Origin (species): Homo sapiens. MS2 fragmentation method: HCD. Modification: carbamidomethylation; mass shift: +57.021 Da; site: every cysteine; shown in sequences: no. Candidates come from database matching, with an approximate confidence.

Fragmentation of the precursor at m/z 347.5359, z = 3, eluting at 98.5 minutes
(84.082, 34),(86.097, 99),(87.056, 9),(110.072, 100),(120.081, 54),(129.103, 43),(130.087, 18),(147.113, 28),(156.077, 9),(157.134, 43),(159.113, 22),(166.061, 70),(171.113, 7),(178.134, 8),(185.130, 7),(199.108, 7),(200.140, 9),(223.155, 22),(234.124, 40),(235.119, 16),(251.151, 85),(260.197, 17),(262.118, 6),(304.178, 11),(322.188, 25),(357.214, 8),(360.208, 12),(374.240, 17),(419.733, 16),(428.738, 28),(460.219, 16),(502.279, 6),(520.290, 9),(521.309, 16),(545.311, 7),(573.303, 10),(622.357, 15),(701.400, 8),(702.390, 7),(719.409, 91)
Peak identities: 147.113: y1 +K, 260.197: y2 +L, 374.240: y3 +N, 521.309: y4 +F, 622.357: y5 +T, 719.409: y6 +P, 360.208: y6 2+, 428.738: y7 2+ +H, 185.130: b2 +AI, 322.188: b3 +H, 520.290: b5 +PT, 129.103: y1-H2O, 130.087: y1-NH3, 357.214: y3-NH3, 701.400: y6-H2O, 702.390: y6-NH3, 419.733: y7-H2O 2+, 304.178: b3-H2O, 502.279: b5-H2O, 157.134: a2, 171.113: PT-CO internal, 199.108: PT internal, 223.155: IH-CO internal, 234.124: FN-CO internal, 235.119: HP internal, 251.151: IH internal, 262.118: FN internal, 460.219: PTFN internal, 573.303: PTFNL internal, 84.082: imm. K-NH3, 86.097: imm. L/I, 87.056: imm. N, 110.072: imm. H, 120.081: imm. F
Proposed peptides:
#1 AIHPTFNLK, probability 0.99
Mods: none | Theoretical neutral mass: 1039.5815 Da | Error: +4.2 ppm | Taxon: Homo sapiens | Observed mass: 1039.586 Da | Residues whose order the peaks leave open: A1-I2